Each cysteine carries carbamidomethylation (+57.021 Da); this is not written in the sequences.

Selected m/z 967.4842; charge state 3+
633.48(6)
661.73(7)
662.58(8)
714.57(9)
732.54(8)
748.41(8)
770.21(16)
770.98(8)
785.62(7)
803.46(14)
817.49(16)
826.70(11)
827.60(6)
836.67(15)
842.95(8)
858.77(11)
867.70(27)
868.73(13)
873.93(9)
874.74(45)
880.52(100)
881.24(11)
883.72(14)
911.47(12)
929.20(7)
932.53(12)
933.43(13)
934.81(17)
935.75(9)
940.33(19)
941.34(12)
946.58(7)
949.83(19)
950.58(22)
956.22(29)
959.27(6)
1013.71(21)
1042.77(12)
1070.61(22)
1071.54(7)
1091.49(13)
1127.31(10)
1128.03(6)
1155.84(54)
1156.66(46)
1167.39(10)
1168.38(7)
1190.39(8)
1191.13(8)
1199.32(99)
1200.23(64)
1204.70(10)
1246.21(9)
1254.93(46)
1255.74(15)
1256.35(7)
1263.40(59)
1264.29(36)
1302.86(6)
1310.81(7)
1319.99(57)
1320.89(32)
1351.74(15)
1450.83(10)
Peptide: VYLQSGNLM(ox)LNITDKDFDSNLENLK - 99%
Monoisotopic mass: 2899.4273 Da
Precursor error: +1.2 ppm
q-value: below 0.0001
From protein: Prohibitin (A0A8W8K2D6)
Residues: 41-65
Species: Magallana gigas
Order not fixed by the main ion series: N7-L8, D14-D16, S19-K25
Ions assigned: y7 817.49, y8 932.53, y13(2+) 770.21, y14(2+) 826.70, y15(2+) 883.72, y16(2+) 940.33, y17(2+) 1013.71, y19(2+) 1127.31, y20(2+) 1155.84, y21(2+) 1199.32, y22(2+) 1263.40, y23(2+) 1319.99, y23(3+) 880.52, y24(3+) 934.81, b13(2+) 732.54, b16(2+) 911.47, b18(2+) 1042.77, y23-18(2+) 1310.81

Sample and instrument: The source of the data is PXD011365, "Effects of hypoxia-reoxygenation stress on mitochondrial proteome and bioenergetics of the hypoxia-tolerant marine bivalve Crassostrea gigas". The sample comes from Magallana gigas. The sample: material: gill mitochondria; extract: phosphoprotein-enriched mitochondrial proteins. The peptides result from digestion with trypsin. MS2 resolution: low (0.5 m/z tolerance).